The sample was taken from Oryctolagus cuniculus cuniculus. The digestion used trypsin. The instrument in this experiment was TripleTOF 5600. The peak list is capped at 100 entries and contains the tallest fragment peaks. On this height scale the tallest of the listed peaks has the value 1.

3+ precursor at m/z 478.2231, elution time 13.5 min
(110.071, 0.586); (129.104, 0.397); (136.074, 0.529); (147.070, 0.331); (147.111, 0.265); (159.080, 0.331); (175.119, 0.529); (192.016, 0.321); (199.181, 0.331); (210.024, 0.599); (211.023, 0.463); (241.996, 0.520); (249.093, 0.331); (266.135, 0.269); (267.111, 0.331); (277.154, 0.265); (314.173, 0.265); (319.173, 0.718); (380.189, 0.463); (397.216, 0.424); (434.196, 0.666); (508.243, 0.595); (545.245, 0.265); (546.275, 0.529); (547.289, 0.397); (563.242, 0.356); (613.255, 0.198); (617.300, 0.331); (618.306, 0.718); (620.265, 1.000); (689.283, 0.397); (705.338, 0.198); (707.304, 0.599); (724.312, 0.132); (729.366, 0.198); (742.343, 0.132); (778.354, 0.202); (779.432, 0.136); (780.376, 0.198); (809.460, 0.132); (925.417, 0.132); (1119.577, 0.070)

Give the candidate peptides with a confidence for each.
LEHQFASGEDSGR 90%

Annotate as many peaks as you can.
y(1): 175.12
y(3): 319.17
y(4): 434.20
y(5): 563.24
y(6): 620.27
y(7): 707.30
y(9): 925.42
b(3): 380.19
b(4): 508.24
y(7)-H2O: 689.28
imm. H: 110.07